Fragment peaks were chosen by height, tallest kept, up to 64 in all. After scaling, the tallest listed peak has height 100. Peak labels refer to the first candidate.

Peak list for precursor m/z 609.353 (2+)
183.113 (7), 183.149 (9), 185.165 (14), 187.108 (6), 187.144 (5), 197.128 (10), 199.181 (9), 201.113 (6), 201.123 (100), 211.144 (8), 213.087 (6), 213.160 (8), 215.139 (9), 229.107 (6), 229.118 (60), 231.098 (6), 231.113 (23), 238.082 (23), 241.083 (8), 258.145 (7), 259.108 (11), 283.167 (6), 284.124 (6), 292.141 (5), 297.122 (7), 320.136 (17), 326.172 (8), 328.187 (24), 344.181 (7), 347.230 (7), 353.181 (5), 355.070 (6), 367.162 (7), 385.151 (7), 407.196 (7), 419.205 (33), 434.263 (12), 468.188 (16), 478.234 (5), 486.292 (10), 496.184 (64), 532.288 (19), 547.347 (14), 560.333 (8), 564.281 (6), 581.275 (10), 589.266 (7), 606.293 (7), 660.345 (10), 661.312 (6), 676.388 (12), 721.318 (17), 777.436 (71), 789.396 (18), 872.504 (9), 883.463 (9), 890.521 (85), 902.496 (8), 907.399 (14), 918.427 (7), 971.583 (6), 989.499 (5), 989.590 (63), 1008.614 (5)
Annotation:
347.23 → y3
434.26 → y4
547.35 → y5
676.39 → y6
777.44 → y7
890.52 → y8
989.59 → y9
229.12 → b2
328.19 → b3
872.50 → y8-H2O
971.58 → y9-H2O
486.29 → y9-H2O 2+
201.12 → a2
185.17 → int IV-CO
187.14 → int LT-CO
197.13 → int LT-H2O
213.09 → int TE-H2O
213.16 → int IV
215.14 → int LT
231.10 → int TE
326.17 → int LTE-H2O
344.18 → int LTE
Peptide matches: {"DIVLTEISSLK": "99%"}
PTMs: none | Formula: C54H96N12O19 | Bonds covered: 7 of 10 | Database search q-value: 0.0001 | Species: Saccharomyces cerevisiae | Residues the ladder does not order: D1-I2, S9-K11

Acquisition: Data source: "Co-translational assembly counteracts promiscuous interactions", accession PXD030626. Derived from Saccharomyces cerevisiae. Experimental condition: material: affinity pull-down eluate. The peptides come from proteins digested with trypsin. Source instrument: Orbitrap Fusion Lumos. Fragment peaks have been charge-reduced to 1+ wherever their charge could be determined.